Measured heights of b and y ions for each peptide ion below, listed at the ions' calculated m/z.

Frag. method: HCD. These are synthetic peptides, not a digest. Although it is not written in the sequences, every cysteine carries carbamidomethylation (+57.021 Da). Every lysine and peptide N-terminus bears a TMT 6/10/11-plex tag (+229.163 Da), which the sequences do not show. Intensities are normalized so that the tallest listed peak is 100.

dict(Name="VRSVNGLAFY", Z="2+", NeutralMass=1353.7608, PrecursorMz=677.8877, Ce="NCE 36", peaks=[
    (182.081, 25, "y1"),
    (329.150, 33, "y2"),
    (329.239, 4, "b1"),
    (393.245, 7, "b5^2"),
    (421.756, 49, "b6^2"),
    (478.298, 88, "b7^2"),
    (485.340, 4, "b2"),
    (513.817, 100, "b8^2"),
    (572.372, 2, "b3"),
    (587.351, 19, "b9^2"),
    (671.440, 3, "b4"),
    (785.483, 7, "b5"),
    (842.505, 34, "b6"),
    (955.589, 37, "b7"),
    (1026.626, 56, "b8"),
    (1173.694, 4, "b9")
])

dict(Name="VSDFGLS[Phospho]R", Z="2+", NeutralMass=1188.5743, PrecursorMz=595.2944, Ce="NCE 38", peaks=[
    (175.119, 10, "y1"),
    (329.239, 16, "b1"),
    (416.271, 5, "b2"),
    (531.298, 100, "b3"),
    (678.366, 9, "b4"),
    (735.387, 22, "b5"),
    (848.472, 3, "b6")
])

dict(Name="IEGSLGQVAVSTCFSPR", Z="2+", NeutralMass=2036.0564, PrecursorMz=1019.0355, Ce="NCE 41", peaks=[
    (175.119, 44, "y1"),
    (272.172, 53, "y2"),
    (343.254, 100, "b1"),
    (359.204, 26, "y3"),
    (472.297, 66, "b2"),
    (506.272, 15, "y4"),
    (529.318, 40, "b3"),
    (616.350, 81, "b4"),
    (666.303, 7, "y5"),
    (729.434, 40, "b5"),
    (767.350, 10, "y6"),
    (786.456, 30, "b6"),
    (854.383, 13, "y7"),
    (914.514, 65, "b7"),
    (953.451, 6, "y8"),
    (1013.583, 17, "b8"),
    (1024.488, 10, "y9"),
    (1084.620, 19, "b9"),
    (1123.556, 8, "y10"),
    (1183.688, 5, "b10"),
    (1308.636, 11, "y12"),
    (1565.774, 4, "y15"),
    (1694.817, 5, "y16")
])

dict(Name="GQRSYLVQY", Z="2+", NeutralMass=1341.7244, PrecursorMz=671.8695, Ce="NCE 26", peaks=[
    (182.081, 3, "y1"),
    (287.192, 1, "b1"),
    (310.140, 12, "y2"),
    (329.695, 1, "b4^2"),
    (409.208, 2, "y3"),
    (411.227, 2, "b5^2"),
    (467.769, 11, "b6^2"),
    (517.303, 28, "b7^2"),
    (571.351, 2, "b3"),
    (581.333, 100, "b8^2"),
    (658.383, 2, "b4"),
    (821.447, 2, "b5"),
    (934.531, 10, "b6"),
    (1033.599, 25, "b7"),
    (1161.658, 3, "b8")
])

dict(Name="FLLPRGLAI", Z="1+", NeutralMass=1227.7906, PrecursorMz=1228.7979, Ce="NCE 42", peaks=[
    (377.239, 100, "b1"),
    (490.323, 82, "b2"),
    (603.407, 35, "b3"),
    (626.398, 9, "y6"),
    (739.482, 2, "y7"),
    (856.561, 2, "b5")
])

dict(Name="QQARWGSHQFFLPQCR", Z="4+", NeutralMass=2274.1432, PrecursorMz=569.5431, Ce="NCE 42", peaks=[
    (120.081, 65, "Imm-F"),
    (175.119, 24, "y1"),
    (280.634, 11, "y4^2"),
    (335.150, 9, "y2"),
    (357.216, 7, "b4^2"),
    (358.229, 9, "b1"),
    (394.211, 9, "b8^3"),
    (436.897, 32, "b9^3"),
    (463.208, 14, "y3"),
    (478.767, 12, "b6^2"),
    (485.920, 2, "b10^3"),
    (486.287, 5, "b2"),
    (522.283, 60, "b7^2"),
    (557.324, 4, "b3"),
    (560.261, 100, "y4"),
    (590.812, 92, "b8^2"),
    (654.842, 31, "b9^2"),
    (673.345, 18, "y5"),
    (728.376, 5, "b10^2"),
    (820.413, 18, "y6"),
    (967.482, 6, "y7"),
    (1043.558, 6, "b7"),
    (1180.617, 2, "b8")
])

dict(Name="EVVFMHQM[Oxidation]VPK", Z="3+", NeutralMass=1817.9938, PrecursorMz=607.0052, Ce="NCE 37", peaks=[
    (237.168, 4, "y2^2"),
    (359.213, 7, "b1"),
    (376.276, 17, "y1"),
    (458.281, 10, "b2"),
    (473.328, 100, "y2"),
    (486.762, 15, "b6^2"),
    (492.779, 3, "y6^2"),
    (550.792, 28, "b7^2"),
    (557.350, 26, "b3"),
    (572.397, 13, "y3"),
    (624.309, 12, "b8^2"),
    (673.844, 1, "b9^2"),
    (704.418, 50, "b4"),
    (719.432, 6, "y4"),
    (835.459, 50, "b5"),
    (847.491, 4, "y5"),
    (972.517, 7, "b6"),
    (984.550, 1, "y6")
])

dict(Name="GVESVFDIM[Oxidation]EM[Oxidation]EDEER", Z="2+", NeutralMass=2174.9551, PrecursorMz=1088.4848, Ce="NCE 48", peaks=[
    (175.119, 100, "y1"),
    (287.192, 94, "b1"),
    (304.162, 75, "y2"),
    (386.260, 56, "b2"),
    (433.204, 73, "y3"),
    (515.303, 84, "b3"),
    (548.231, 18, "y4"),
    (602.335, 85, "b4"),
    (677.274, 9, "y5"),
    (701.403, 33, "b5"),
    (848.472, 9, "b6"),
    (963.498, 47, "b7"),
    (1076.583, 3, "b8")
])

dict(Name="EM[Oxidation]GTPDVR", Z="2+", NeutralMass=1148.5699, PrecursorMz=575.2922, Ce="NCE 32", peaks=[
    (175.119, 6, "y1"),
    (274.187, 100, "y2"),
    (359.213, 3, "b1"),
    (644.336, 1, "y6"),
    (664.317, 4, "b4"),
    (876.397, 45, "b6"),
    (975.465, 2, "b7")
])

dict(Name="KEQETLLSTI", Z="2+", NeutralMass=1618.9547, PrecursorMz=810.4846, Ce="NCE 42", peaks=[
    (132.102, 6, "y1"),
    (233.150, 12, "y2"),
    (537.813, 100, "b5^2"),
    (587.428, 7, "b1"),
    (594.355, 32, "b6^2"),
    (650.897, 6, "b7^2"),
    (694.414, 1, "b8^2"),
    (716.471, 4, "b2"),
    (844.529, 3, "b3"),
    (973.572, 7, "b4"),
    (1074.620, 7, "b5"),
    (1187.704, 3, "b6")
])

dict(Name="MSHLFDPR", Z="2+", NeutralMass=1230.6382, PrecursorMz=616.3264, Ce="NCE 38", peaks=[
    (175.119, 27, "y1"),
    (272.172, 100, "y2"),
    (361.211, 6, "b1"),
    (448.243, 7, "b2"),
    (585.302, 14, "b3"),
    (698.386, 7, "b4"),
    (845.454, 3, "b5"),
    (960.481, 17, "b6")
])

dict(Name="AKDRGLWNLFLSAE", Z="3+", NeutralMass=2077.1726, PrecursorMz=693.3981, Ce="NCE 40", peaks=[
    (148.060, 33, "y1"),
    (219.098, 17, "y2"),
    (301.207, 4, "b1"),
    (306.130, 4, "y3"),
    (387.250, 5, "b3^2"),
    (465.300, 2, "b4^2"),
    (493.811, 1, "b5^2"),
    (550.353, 3, "b6^2"),
    (643.393, 6, "b7^2"),
    (700.414, 100, "b8^2"),
    (756.956, 48, "b9^2"),
    (773.492, 6, "b3"),
    (830.490, 30, "b10^2"),
    (887.032, 4, "b11^2"),
    (930.548, 2, "b12^2")
])

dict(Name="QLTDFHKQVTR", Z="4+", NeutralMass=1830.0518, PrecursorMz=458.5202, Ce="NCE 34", peaks=[
    (120.081, 21, "Imm-F"),
    (175.119, 11, "y1"),
    (276.167, 5, "y2"),
    (333.208, 48, "y6^3"),
    (358.229, 25, "b1"),
    (375.235, 6, "y3"),
    (382.231, 66, "y7^3"),
    (420.573, 3, "y8^3"),
    (430.779, 100, "y5^2"),
    (443.596, 8, "b7^3"),
    (471.313, 19, "b2"),
    (486.261, 11, "b6^2"),
    (499.309, 47, "y6^2"),
    (503.294, 33, "y4"),
    (519.305, 2, "b9^3"),
    (572.361, 7, "b3"),
    (572.843, 16, "y7^2"),
    (630.357, 16, "y8^2"),
    (680.880, 10, "y9^2"),
    (687.387, 80, "b4"),
    (737.422, 6, "y10^2"),
    (834.456, 16, "b5")
])

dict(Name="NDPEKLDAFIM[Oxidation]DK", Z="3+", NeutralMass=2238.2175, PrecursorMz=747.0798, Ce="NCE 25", peaks=[
    (376.276, 27, "y1"),
    (459.240, 73, "b2"),
    (635.856, 100, "b7^2"),
    (638.338, 7, "y3"),
    (671.374, 13, "b8^2"),
    (744.909, 20, "b9^2"),
    (777.952, 7, "y9^2"),
    (801.451, 20, "b10^2"),
    (891.000, 93, "y11^2"),
    (932.482, 27, "b12^2"),
    (969.528, 27, "y6")
])